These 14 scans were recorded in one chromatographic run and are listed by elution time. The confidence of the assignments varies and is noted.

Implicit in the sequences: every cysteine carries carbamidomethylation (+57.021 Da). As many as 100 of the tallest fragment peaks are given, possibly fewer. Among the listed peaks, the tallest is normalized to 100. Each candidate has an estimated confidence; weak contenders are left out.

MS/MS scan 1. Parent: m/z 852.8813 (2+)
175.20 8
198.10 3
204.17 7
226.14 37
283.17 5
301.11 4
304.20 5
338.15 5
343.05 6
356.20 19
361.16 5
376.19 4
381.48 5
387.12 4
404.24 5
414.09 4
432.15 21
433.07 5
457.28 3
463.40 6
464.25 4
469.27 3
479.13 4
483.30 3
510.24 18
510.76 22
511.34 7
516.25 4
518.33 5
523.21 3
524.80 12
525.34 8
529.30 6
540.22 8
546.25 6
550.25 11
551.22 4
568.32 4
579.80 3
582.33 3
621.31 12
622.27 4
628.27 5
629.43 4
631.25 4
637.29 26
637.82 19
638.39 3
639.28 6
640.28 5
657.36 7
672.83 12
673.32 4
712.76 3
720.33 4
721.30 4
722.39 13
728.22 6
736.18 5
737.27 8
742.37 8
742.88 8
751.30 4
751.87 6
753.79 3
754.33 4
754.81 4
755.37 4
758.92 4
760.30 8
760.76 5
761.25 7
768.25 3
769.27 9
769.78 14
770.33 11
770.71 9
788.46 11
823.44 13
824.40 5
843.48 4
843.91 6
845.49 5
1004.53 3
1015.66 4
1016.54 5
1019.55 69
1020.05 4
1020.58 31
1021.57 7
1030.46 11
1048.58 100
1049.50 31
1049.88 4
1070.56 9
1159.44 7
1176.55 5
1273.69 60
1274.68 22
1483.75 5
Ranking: {"GMGDAPQPQTTASSGDGK": "99%"}
PTMs: none
Backbone bonds with an ion: 13 of 17
Neutral mass: 1703.748 Da
Ion assignments:
ion	m/z
y2	204.17
y3-H2O	301.11
b4	361.16
y4	376.19
a5	404.24
b5	432.15
b5 13C	433.07
y5	463.40
y11++	524.80
b6	529.30
y6	550.25
y6 13C	551.22
y7	621.31
y7 13C	622.27
y13++	637.29
b7-H2O	639.28
b7	657.36
y14++	672.83
y8	722.39
b8-NH3	737.27
b8	754.33
y16++	758.92
y9	823.44
y11-H2O	1030.46
y11	1048.58
y11 13C	1049.50
y12	1176.55
y13	1273.69
y13 13C	1274.68
b16-H2O	1483.75

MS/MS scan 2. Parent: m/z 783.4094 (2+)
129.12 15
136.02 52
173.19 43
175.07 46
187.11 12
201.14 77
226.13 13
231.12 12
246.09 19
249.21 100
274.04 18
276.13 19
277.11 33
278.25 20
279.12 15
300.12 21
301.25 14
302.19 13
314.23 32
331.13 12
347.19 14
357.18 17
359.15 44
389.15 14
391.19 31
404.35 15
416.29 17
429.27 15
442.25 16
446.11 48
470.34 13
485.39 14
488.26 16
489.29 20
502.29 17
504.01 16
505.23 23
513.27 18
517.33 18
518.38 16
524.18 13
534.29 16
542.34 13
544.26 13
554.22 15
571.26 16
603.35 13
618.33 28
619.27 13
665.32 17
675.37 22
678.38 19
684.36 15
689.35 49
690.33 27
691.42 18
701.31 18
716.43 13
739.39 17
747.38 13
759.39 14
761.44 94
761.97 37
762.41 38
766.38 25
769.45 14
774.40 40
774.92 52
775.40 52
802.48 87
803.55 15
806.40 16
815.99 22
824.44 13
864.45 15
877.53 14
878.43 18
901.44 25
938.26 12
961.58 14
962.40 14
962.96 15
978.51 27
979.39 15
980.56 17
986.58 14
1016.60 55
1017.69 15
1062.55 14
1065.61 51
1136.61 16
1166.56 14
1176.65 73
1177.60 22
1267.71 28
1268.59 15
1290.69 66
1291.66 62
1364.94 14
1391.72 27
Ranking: {"SIFVVHAHGDNIEK": "50%", "ISNNM[+15.9949]NLKETTKR at M+1": "5%"}
Different peptides fit this precursor.
Neutral mass: 1564.804 Da
Ion assignments (top candidate):
ion	m/z
y1-H2O	129.12
a2	173.19
b2	201.14
y2	276.13
y3	389.15
b4-H2O	429.27
y8++	442.25
y5	618.33
y5 13C	619.27
b6-H2O	665.32
y6	675.37
p-H2O++	774.40
b12	1290.69
b12 13C	1291.66

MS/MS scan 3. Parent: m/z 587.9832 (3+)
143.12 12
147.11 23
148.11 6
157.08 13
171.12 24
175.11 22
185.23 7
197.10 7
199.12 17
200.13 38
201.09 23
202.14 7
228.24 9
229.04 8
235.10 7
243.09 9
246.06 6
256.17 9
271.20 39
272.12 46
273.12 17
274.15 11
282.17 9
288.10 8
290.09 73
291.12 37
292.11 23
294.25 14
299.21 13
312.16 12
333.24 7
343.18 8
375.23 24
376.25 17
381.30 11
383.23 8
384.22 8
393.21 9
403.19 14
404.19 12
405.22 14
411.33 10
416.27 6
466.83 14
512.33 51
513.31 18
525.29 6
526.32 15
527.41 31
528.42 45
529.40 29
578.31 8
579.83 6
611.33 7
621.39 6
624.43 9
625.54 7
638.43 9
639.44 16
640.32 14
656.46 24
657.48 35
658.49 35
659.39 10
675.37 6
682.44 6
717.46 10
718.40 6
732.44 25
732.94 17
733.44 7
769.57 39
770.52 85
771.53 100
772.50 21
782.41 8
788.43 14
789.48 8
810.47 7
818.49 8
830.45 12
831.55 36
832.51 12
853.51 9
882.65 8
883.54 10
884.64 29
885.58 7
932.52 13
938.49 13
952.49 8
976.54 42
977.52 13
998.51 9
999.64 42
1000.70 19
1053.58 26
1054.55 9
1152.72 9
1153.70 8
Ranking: {"AAGVPTLVDGAQAVPHMK": "99%"}
PTMs: none
Backbone bonds with an ion: 11 of 17
Neutral mass: 1760.928 Da
Ion assignments:
ion	m/z
b2	143.12
y1	147.11
b3	200.13
b4	299.21
y4	512.33
y4 13C	513.31
y10++	527.41
y5	611.33
y6	682.44
y14++	732.44
y9	938.49
b11	952.49
y10	1053.58
y10 13C	1054.55
y11	1152.72
y11 13C	1153.70

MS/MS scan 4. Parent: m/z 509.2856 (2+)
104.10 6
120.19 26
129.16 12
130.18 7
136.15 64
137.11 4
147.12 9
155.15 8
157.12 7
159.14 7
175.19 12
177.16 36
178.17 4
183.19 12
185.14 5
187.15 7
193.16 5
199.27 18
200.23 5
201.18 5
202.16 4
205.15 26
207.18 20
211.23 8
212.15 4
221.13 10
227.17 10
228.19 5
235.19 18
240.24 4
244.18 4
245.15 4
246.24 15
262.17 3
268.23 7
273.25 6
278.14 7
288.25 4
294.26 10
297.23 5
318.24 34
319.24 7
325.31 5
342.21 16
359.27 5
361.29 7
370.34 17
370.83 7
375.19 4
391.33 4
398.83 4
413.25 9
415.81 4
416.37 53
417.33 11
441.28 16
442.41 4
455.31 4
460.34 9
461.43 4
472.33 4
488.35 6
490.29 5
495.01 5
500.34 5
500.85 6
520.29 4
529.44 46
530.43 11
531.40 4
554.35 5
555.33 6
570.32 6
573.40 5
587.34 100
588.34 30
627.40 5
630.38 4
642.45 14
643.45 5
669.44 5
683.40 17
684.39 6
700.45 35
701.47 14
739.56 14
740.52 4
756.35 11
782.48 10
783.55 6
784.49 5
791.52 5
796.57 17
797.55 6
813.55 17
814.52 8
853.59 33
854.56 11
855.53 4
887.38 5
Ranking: {"GFIIPEDVK": "99%"}
PTMs: none
Backbone bonds with an ion: 7 of 8
Neutral mass: 1016.557 Da
Ion assignments:
ion	m/z
imm. F	120.19
y1-H2O	129.16
y1	147.12
a2	177.16
b2-H2O	187.15
b2	205.15
y2	246.24
y5++	294.26
b3	318.24
y3	361.29
b4-H2O	413.25
y4-H2O	472.33
y4	490.29
y5-NH3	570.32
y5	587.34
y5 13C	588.34
y6-NH3	683.40
y6-NH3 13C	684.39
y6	700.45
y6 13C	701.47
y7	813.55
y7 13C	814.52
b8-H2O	853.59
b8-H2O 13C	854.56

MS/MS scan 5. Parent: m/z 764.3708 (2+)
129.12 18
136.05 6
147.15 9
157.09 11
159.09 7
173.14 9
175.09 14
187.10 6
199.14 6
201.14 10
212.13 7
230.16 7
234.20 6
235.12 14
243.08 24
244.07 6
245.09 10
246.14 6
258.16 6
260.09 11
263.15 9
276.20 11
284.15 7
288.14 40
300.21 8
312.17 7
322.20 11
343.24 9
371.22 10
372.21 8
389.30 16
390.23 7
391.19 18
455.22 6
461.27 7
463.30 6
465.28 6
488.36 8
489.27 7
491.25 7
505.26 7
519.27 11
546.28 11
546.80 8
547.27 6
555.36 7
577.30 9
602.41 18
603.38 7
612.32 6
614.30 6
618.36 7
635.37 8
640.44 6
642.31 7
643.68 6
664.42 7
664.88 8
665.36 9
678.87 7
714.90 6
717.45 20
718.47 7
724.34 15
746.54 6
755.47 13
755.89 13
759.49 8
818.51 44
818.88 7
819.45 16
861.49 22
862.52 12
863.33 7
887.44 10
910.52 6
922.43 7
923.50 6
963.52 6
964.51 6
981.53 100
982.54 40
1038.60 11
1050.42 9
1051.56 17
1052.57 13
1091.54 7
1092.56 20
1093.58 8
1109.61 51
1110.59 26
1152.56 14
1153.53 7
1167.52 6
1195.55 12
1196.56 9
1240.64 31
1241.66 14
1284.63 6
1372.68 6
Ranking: {"GVMMQYTDNVLTR": "99%"}
PTMs: none
Backbone bonds with an ion: 11 of 12
Neutral mass: 1526.727 Da
Ion assignments:
ion	m/z
a2	129.12
imm. Y	136.05
b2	157.09
y1	175.09
y2-H2O	258.16
a3	260.09
y2	276.20
b3	288.14
y3-H2O	371.22
y3	389.30
a4	391.19
y4	488.36
y8++	491.25
a5	519.27
y9-H2O++	546.28
y9++	555.36
y5	602.41
y5 13C	603.38
y6	717.45
y6 13C	718.47
p-H2O++	755.47
y7	818.51
y8-H2O	963.52
y8	981.53
y8 13C	982.54
y9-H2O	1091.54
y9-NH3	1092.56
y9-NH3 13C	1093.58
y9	1109.61
y9 13C	1110.59
y10	1240.64
y10 13C	1241.66

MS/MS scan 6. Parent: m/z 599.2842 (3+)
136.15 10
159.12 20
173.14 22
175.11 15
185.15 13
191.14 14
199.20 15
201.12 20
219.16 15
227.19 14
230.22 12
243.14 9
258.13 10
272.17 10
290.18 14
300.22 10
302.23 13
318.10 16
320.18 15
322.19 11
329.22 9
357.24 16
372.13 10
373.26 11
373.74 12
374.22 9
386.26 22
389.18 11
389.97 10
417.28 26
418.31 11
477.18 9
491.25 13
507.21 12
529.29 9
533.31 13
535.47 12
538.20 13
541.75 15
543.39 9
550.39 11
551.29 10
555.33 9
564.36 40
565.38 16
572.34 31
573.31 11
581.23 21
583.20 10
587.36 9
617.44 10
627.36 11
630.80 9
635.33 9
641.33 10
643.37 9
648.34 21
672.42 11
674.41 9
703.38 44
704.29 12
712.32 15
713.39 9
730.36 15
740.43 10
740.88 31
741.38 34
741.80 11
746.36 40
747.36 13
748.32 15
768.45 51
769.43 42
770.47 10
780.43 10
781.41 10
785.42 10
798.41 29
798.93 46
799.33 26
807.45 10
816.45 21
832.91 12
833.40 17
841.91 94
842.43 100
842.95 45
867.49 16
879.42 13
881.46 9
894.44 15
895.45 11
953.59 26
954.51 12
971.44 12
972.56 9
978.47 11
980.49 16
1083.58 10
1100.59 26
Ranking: {"ISDGEGHFHIMWGPGR": "99%"}
PTMs: none
Backbone bonds with an ion: 12 of 15
Neutral mass: 1794.831 Da
Ion assignments:
ion	m/z
imm. W	159.12
a2	173.14
y1	175.11
b2	201.12
y3	329.22
b4	373.26
y4	386.26
y5-NH3	555.33
y5	572.34
y5 13C	573.31
y6	703.38
y6 13C	704.29
y12++	712.32
y13++	740.88
y14++ or y7-H2O	798.41
y7	816.45
y15++	841.91
y8	953.59
y8 13C	954.51
b9	980.49
y9	1100.59

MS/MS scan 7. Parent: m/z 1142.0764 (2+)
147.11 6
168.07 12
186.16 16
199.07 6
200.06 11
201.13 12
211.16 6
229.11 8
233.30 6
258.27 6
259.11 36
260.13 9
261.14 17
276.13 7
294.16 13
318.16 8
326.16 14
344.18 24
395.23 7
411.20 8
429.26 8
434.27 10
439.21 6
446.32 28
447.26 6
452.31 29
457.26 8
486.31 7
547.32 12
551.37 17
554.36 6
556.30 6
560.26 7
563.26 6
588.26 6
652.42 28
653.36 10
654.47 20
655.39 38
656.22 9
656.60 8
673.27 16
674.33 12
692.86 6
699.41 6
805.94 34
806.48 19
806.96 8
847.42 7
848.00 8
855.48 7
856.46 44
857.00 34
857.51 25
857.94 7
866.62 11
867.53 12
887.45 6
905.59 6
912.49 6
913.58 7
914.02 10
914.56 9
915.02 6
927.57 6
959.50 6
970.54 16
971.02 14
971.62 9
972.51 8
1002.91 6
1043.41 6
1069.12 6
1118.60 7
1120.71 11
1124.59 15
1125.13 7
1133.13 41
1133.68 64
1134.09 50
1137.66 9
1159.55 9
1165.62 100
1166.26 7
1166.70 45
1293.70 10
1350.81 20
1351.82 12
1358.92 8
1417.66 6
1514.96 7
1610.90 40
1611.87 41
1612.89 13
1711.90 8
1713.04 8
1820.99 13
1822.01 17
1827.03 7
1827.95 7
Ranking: {"EVDIDTPYGKPSDTITVGTFK": "99%"}
PTMs: none
Backbone bonds with an ion: 15 of 20
Neutral mass: 2282.138 Da
Ion assignments:
ion	m/z
y1	147.11
a2	201.13
b2-H2O	211.16
b2	229.11
y2-H2O	276.13
y2	294.16
b3-H2O	326.16
b3	344.18
y3	395.23
a4	429.26
y4-H2O	434.27
b4-H2O	439.21
y4	452.31
b4	457.26
y5	551.37
b5-H2O	554.36
y6	652.42
y6 13C	653.36
b6-H2O	655.39
b6-H2O 13C	656.22
b6	673.27
y15++	805.94
y16++	856.46
y8	866.62
y17++	914.02
y18++	970.54
b10	1118.60
p-H2O++	1133.13
y11	1165.62
y12	1293.70
y13	1350.81
y13 13C	1351.82
b13	1417.66
y15	1610.90
y15 13C	1611.87
y16	1711.90
y16 13C	1713.04
y17	1827.03
y17 13C	1827.95

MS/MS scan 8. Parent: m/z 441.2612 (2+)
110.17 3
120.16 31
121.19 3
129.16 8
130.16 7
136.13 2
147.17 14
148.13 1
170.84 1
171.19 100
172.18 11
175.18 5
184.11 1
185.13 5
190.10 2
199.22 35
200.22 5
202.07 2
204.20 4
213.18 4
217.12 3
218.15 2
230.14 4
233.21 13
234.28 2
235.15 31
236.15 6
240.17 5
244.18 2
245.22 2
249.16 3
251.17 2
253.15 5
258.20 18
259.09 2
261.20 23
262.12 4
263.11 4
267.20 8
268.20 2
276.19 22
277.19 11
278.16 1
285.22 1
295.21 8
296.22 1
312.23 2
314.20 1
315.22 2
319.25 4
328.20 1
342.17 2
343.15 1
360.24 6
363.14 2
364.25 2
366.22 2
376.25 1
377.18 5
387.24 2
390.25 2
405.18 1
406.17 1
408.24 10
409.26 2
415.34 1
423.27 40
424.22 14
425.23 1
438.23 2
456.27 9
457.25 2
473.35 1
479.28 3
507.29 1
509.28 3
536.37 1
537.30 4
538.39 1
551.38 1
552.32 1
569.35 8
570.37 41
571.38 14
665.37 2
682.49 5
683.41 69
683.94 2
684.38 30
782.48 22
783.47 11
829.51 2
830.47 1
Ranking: {"VVIFFEK": "99%"}
PTMs: none
Backbone bonds with an ion: 6 of 6
Neutral mass: 880.508 Da
Ion assignments:
ion	m/z
imm. F	120.16
y1-H2O	129.16
y1	147.17
a2	171.19
b2	199.22
y2-H2O	258.20
y2	276.19
b3-NH3	295.21
y3	423.27
y3 13C	424.22
y4	570.37
y4 13C	571.38
y5	683.41
y6	782.48
y6 13C	783.47

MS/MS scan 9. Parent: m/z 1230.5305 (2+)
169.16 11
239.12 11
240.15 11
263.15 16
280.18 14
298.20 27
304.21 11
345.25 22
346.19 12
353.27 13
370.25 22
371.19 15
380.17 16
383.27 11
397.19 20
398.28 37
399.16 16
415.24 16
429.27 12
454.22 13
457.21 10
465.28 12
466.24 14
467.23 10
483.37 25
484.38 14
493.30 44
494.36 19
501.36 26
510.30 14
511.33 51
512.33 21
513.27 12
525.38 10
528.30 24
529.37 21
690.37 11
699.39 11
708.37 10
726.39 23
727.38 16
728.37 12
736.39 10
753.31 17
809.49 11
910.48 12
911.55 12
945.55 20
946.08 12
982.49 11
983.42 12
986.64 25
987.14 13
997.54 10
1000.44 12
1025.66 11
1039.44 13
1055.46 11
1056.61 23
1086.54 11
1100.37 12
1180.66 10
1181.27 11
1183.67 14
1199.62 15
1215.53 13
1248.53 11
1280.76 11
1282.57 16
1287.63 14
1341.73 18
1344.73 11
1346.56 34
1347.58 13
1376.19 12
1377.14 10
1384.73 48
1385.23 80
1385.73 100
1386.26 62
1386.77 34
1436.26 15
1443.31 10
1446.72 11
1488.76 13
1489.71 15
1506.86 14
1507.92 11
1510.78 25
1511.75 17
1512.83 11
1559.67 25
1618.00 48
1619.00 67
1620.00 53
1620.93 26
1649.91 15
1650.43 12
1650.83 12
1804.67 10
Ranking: {"GAAGSAIQNMNVM[+15.9949]CGFDEMDGLR": "65%", "GAAGSAIQNMNVMCGFDEM[+15.9949]DGLR": "25%"}
The peaks do not settle the modification site.
Neutral mass: 2459.046 Da
Ion assignments (top candidate):
ion	m/z
b4-H2O	239.12
y3	345.25
b6-H2O	397.19
b6	415.24
b7-H2O	510.30
b7	528.30
b9-NH3	753.31
y8	982.49
b11-H2O	997.54
y9	1039.44
y10	1199.62
y11	1346.56
y11 13C	1347.58
y13	1559.67
y15	1804.67

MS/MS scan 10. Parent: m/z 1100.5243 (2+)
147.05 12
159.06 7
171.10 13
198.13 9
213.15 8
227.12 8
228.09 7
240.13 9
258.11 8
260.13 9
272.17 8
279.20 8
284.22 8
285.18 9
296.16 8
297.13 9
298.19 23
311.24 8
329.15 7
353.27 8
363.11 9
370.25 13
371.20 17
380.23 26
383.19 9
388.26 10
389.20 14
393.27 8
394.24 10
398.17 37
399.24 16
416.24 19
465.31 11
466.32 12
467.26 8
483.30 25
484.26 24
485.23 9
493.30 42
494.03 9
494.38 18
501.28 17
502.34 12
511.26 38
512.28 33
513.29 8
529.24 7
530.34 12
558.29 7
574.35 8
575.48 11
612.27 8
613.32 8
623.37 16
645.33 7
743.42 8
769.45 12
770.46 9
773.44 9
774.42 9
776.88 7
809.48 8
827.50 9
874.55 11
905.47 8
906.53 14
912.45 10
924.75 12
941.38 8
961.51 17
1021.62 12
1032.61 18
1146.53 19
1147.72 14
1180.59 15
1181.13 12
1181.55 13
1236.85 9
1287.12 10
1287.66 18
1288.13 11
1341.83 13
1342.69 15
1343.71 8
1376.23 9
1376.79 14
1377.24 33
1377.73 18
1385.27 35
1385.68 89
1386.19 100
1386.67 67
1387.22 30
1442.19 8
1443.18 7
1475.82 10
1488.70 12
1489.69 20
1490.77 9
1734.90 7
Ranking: {"IDYDSMDTLNASTGDVIEIK": "90%"}
PTMs: none
Backbone bonds with an ion: 10 of 19
Neutral mass: 2199.034 Da
Ion assignments:
ion	m/z
y1	147.05
y2	260.13
y3-H2O	371.20
y3	389.20
y7	773.44
y8	874.55
b8	941.38
y9	961.51
y10	1032.61
y11	1146.53
y11 13C	1147.72
y13-H2O	1342.69
y13-H2O 13C	1343.71
y14	1475.82

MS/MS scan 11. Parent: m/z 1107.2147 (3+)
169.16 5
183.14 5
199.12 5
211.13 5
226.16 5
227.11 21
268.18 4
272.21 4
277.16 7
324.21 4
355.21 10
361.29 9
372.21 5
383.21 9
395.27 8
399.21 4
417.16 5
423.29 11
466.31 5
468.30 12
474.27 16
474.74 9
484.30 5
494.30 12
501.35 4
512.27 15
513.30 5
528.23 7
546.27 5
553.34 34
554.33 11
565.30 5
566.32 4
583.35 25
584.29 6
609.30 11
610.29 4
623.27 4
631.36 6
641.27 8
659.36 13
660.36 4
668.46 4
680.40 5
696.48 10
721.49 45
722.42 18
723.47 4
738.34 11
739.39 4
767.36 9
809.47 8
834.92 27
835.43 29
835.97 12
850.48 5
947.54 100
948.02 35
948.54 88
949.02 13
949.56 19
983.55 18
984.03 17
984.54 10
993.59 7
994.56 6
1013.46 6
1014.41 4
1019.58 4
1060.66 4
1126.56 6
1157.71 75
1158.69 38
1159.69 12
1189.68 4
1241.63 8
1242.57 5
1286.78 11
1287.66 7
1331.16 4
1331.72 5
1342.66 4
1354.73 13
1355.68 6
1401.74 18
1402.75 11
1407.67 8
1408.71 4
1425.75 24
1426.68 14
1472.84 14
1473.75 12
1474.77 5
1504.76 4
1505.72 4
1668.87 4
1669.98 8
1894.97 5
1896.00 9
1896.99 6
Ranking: {"ESAEELPQELDLAPEPVADEPIPEPAPPSPR": "99%"}
PTMs: none
Backbone bonds with an ion: 19 of 30
Neutral mass: 3318.622 Da
Ion assignments:
ion	m/z
b2-H2O	199.12
y2	272.21
y5++	277.16
y7++	361.29
b4-H2O	399.21
b4	417.16
y9++	474.27
b5-H2O	528.23
b5	546.27
y5	553.34
y5 13C	554.33
a6	631.36
b6-H2O	641.27
b6	659.36
b6 13C	660.36
y7	721.49
y7 13C	722.42
b7-H2O	738.34
b7-H2O 13C	739.39
y16++	835.43
y8	850.48
y9	947.54
y18++	948.02
y19++	983.55
b9	1013.46
b9 13C	1014.41
y10	1060.66
b10	1126.56
y11	1157.71
y11 13C	1158.69
b11	1241.63
b11 13C	1242.57
y12	1286.78
y12 13C	1287.66
y25++	1331.16
b12	1354.73
b12 13C	1355.68
y13	1401.74
y13 13C	1402.75
b13-H2O	1407.67
b13	1425.75
b13 13C	1426.68
y14	1472.84
y14 13C	1473.75
b14-H2O	1504.76
y16	1668.87
y18	1894.97

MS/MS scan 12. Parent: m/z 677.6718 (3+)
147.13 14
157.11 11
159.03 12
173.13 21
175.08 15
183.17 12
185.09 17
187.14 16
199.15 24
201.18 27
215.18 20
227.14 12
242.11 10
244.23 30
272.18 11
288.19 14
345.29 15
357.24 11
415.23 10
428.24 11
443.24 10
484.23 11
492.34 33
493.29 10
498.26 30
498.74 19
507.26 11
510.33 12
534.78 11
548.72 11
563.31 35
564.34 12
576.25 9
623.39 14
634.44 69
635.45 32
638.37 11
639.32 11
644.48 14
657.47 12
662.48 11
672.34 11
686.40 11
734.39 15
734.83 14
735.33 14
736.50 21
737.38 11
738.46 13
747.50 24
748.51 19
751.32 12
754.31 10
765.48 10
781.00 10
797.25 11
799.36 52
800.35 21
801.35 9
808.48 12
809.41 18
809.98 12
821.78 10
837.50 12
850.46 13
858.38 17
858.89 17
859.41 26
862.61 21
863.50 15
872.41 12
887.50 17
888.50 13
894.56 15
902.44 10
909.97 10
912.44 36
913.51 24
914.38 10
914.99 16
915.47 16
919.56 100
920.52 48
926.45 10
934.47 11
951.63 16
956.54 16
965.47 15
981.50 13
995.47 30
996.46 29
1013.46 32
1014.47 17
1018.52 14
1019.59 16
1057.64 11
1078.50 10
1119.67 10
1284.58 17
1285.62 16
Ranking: {"CIHDSGEITVGDLAAFIGR": "99%"}
PTMs: only the fixed ones
Backbone bonds with an ion: 11 of 18
Neutral mass: 2029.994 Da
Ion assignments:
ion	m/z
y1-H2O	157.11
y1	175.08
y2-NH3	215.18
y3	345.29
y4	492.34
y4 13C	493.29
b9-H2O++ or a4	498.26
b9++	507.26
y5	563.31
y5 13C	564.34
y6	634.44
y6 13C	635.45
b14++	734.83
y7	747.50
b7	799.36
b7 13C	800.35
y8	862.61
y8 13C	863.50
b8	912.44
b8 13C	913.51
y9	919.56
y9 13C	920.52
b9-H2O	995.47
b9	1013.46
b9 13C	1014.47
y10	1018.52
y11	1119.67
b12	1284.58
b12 13C	1285.62

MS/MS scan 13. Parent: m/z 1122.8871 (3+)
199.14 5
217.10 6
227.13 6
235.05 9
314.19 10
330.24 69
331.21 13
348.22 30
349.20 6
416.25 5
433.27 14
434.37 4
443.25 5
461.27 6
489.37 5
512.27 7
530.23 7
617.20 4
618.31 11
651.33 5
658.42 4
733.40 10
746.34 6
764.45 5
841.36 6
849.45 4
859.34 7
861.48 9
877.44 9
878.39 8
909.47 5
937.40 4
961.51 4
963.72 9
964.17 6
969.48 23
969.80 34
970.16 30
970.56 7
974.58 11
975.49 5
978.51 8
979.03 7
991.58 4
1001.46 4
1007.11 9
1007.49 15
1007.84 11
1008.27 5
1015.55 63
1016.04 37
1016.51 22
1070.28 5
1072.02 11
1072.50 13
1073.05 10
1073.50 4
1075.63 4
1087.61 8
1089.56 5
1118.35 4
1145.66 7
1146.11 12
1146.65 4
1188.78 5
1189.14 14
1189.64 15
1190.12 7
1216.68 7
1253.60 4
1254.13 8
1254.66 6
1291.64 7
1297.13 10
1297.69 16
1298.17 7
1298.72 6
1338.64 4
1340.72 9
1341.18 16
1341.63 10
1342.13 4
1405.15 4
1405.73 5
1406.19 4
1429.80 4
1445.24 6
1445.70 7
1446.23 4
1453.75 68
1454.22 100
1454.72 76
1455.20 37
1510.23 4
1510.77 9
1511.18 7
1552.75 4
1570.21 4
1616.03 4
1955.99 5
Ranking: {"FSILPESSESFLPDSDWNVEILKDEQVSR": "99%"}
PTMs: none
Backbone bonds with an ion: 20 of 28
Neutral mass: 3365.639 Da
Ion assignments:
ion	m/z
b2-H2O	217.10
b2	235.05
b3-H2O	330.24
b3	348.22
a4	433.27
b4-H2O	443.25
b4	461.27
y4	489.37
y5	618.31
y11++	658.42
y6	733.40
y7 or b8	861.48
y15++	909.47
y25-H2O+++	963.72
b17++	969.48
y8	974.58
y8 13C	975.49
y26+++	1007.49
y17++	1015.55
y18++	1072.50
y9	1087.61
y19++	1145.66
y20++	1189.14
y10	1216.68
y22++	1297.13
y23++	1340.72
y24++	1405.15
y12	1429.80
y25++	1453.75
y26++	1510.23
y13	1616.03

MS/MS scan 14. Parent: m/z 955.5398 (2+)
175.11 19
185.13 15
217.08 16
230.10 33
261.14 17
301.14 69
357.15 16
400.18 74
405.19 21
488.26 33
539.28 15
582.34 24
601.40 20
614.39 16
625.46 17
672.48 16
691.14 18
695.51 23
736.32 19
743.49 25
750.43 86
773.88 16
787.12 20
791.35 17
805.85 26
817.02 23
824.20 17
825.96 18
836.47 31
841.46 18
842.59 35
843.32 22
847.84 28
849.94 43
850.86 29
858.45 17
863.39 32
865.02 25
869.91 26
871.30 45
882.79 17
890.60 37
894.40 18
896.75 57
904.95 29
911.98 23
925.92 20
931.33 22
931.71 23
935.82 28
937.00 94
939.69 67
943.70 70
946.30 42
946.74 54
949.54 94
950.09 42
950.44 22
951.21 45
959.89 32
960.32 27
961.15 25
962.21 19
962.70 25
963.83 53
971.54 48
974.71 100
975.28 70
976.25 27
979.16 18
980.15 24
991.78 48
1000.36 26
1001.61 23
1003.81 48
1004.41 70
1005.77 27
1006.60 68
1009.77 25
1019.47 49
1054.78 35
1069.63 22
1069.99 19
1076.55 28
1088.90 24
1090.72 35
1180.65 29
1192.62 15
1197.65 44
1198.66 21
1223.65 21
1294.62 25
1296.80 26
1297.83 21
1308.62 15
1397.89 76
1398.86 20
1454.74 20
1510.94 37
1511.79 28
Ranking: {"NDAVITVQNIVAAINLGGK": "99%"}
PTMs: none
Backbone bonds with an ion: 13 of 18
Neutral mass: 1909.065 Da
Ion assignments:
ion	m/z
b2	230.10
y3	261.14
b3	301.14
y4-NH3	357.15
b4	400.18
y5	488.26
y6	601.40
b6	614.39
y7	672.48
b7-H2O	695.51
y8	743.49
b8	841.46
y9	842.59
p-H2O++	946.74
y11	1069.63
y12-NH3	1180.65
y12	1197.65
y12 13C	1198.66
y13	1296.80
y13 13C	1297.83
y14	1397.89
y14 13C	1398.86
y15	1510.94
y15 13C	1511.79

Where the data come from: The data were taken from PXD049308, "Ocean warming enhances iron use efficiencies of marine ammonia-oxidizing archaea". Organism(s): Nitrosopumilus maritimus SCM1. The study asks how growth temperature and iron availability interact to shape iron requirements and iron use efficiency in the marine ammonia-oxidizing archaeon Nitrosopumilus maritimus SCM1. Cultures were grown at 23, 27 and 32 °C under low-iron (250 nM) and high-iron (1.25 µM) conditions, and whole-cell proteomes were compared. Conditions of this sample: strain: SCM1; material: whole cells; medium: trace metal clean medium with 1 mM ammonia. Cleaved with trypsin. What were the spectra measured on? Orbitrap Fusion. Fragments were measured at unit resolution, so match them within 0.5 m/z.